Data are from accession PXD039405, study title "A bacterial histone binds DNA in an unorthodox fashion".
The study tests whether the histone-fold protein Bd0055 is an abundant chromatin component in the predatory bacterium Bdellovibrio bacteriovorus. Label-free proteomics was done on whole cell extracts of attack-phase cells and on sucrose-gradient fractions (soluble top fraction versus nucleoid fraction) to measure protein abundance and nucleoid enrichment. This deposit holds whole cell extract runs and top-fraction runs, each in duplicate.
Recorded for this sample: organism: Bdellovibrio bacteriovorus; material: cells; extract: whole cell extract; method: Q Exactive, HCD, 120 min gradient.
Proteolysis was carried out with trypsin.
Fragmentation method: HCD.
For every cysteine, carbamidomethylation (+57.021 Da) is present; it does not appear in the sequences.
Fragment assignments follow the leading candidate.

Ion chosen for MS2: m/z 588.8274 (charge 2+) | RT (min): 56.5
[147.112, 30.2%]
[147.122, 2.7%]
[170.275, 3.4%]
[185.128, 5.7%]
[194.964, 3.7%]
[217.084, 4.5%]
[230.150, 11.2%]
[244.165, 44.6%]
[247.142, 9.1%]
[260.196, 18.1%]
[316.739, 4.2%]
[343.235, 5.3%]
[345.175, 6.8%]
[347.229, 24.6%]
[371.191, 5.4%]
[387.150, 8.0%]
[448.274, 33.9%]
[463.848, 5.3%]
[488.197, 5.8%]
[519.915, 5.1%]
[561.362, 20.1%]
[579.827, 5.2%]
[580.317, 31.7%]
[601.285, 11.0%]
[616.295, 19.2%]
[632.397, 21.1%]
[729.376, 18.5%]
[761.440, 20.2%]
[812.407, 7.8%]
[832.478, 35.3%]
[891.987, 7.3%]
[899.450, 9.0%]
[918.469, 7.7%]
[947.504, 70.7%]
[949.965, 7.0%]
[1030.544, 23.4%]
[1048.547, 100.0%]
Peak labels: y10 = 1048.55; y9 = 947.50; y8 = 832.48; y4 = 448.27; parent-17^2 = 580.32; y1 = 147.11; y3 = 347.23; b10 = 1030.54; y6 = 632.40; y7 = 761.44; y5 = 561.36; b6 = 616.30; b7 = 729.38; y2 = 260.20; b2 = 230.15; b9-18 = 899.45; int. DAEA = 387.15; b8-18 = 812.41; b3 = 345.18; int. AL = 185.13; parent-18^2 = 579.83; int. TD = 217.08
Plausible peptides:
- KTDAEALTSLK (secure, 99%)
Modified residues: none
Precursor mass error: +0.4 ppm
Explained intensity: 80%
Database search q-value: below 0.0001
Source protein: Chalcone isomerase domain-containing protein (B9G79_10220, A0A1Z3N904)
Position in protein: 85-95
Protein's organism: Bdellovibrio bacteriovorus
Measured neutral mass: 1175.640 Da